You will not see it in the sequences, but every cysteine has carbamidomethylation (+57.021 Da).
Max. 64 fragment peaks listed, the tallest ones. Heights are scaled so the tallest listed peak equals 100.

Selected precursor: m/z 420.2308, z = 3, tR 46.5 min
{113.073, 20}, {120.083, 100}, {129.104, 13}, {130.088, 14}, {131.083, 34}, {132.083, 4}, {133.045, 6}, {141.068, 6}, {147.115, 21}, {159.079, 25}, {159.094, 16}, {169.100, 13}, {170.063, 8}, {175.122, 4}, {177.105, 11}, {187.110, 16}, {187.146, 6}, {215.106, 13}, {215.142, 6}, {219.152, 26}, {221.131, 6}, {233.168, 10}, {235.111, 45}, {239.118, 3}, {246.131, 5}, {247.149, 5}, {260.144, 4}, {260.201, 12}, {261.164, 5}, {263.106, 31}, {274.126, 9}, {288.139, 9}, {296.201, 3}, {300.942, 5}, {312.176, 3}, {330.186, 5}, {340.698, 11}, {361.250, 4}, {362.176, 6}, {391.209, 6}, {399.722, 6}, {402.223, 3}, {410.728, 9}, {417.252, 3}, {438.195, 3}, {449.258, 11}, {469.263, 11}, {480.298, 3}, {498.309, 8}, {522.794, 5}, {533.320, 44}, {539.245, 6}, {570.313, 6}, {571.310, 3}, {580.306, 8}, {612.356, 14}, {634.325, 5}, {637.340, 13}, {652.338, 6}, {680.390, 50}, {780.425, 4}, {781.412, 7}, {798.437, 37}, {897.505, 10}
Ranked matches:
#1 VDFVWNHTIK	99%
PTMs: none
Chemical formula: C60H87N15O15
Calculated mass: 1257.6506 Da
Intensity explained: 42%
Bond coverage: 9 of 9
Protein match: Thioredoxin reductase (trxB, A0A1D2LGG2)
Position in protein: 197-206
Neutral mass: 1257.671 Da
Residues whose order the peaks leave open: none
Interpreted peaks: imm. F = 120.083 | y6 = 798.437 | y1 = 147.115 | imm. W = 159.094 | a2 = 187.110 | y5 = 612.356 | y1-NH3 = 130.088 | b2 = 215.106 | y1-H2O = 129.104 | y2 = 260.201 | y7^2+ = 449.258 | y7 = 897.505 | y4 = 498.309 | y9^2+ = 580.306 | y6-NH3 = 781.412 | y6^2+ = 399.722 | y6-NH3^2+ = 391.209 | internal-WNHT = 539.245 | b3 = 362.176 | y8^2+ = 522.794 | y3 = 361.250 | y6-H2O = 780.425 | internal-WNH = 438.195 | y4-H2O = 480.298

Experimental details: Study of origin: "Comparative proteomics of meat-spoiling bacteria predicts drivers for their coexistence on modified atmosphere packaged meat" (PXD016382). Sample details: material: bacterial cells; medium: meat simulation medium; time: exponential growth phase. The peptides come from proteins digested with trypsin. Spectra were recorded on Q Exactive HF-X using HCD fragmentation.